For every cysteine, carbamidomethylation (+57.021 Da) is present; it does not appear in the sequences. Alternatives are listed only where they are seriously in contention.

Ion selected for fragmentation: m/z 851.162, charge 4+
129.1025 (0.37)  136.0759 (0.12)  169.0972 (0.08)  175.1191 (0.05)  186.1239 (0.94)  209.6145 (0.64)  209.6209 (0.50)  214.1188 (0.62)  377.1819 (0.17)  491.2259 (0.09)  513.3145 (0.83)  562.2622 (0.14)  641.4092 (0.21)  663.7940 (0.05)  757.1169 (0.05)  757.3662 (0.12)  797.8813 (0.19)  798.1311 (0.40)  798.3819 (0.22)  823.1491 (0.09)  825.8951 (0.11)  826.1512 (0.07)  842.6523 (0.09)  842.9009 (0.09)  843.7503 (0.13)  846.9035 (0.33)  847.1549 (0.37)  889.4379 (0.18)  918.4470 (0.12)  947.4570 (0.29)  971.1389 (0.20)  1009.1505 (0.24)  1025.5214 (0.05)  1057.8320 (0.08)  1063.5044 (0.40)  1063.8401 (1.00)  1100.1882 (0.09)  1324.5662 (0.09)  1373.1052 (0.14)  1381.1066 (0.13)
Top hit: NVYNASSHSTSGFASTFREDNSSNSLKPGLAR
Estimated confidence: high
Modified residues: none
Molecular formula: C143H221N45O52
Monoisotopic mass: 3400.6032 Da
Matched intensity: 76%
Protein match: Transcription regulator protein BACH2 (BACH2, Q9BYV9)
Location: 241-272
Species: Homo sapiens
Measured neutral mass: 3400.619 Da
Residues the ladder does not order: N1-V2, S9-F13, A14-S25, P28-A31
Fragment matches: 136.0759 -> immonium Y, 175.1191 -> y(1), 186.1239 -> a(2), 214.1188 -> b(2), 377.1819 -> b(3), 491.2259 -> b(4), 513.3145 -> y(5), 562.2622 -> b(5), 641.4092 -> y(6), 757.1169 -> y(29)^4, 757.3662 -> y(29)^4 isotope, 797.8813 -> y(30)^4, 798.1311 -> y(30)^4 isotope, 798.3819 -> y(30)^4 2nd isotope, 843.7503 -> y(24)^3, 846.9035 -> prec-NH3^4, 847.1549 -> prec-NH3^4 isotope, 889.4379 -> y(25)^3, 918.4470 -> y(26)^3, 947.4570 -> y(27)^3, 971.1389 -> y(28)^3, 1009.1505 -> y(29)^3, 1025.5214 -> y(19)^2, 1063.5044 -> y(30)^3, 1063.8401 -> y(30)^3 isotope, 1324.5662 -> b(25)^2, 1381.1066 -> b(26)^2

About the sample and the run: Organism: Homo sapiens. Sample details: strain: U2OS; material: cells; extract: SUMO-modified peptides enriched; method: Q Exactive HF, fractionated; fraction: fraction 5. Proteins were subjected to digestion with trypsin. The spectra were recorded with HCD fragmentation.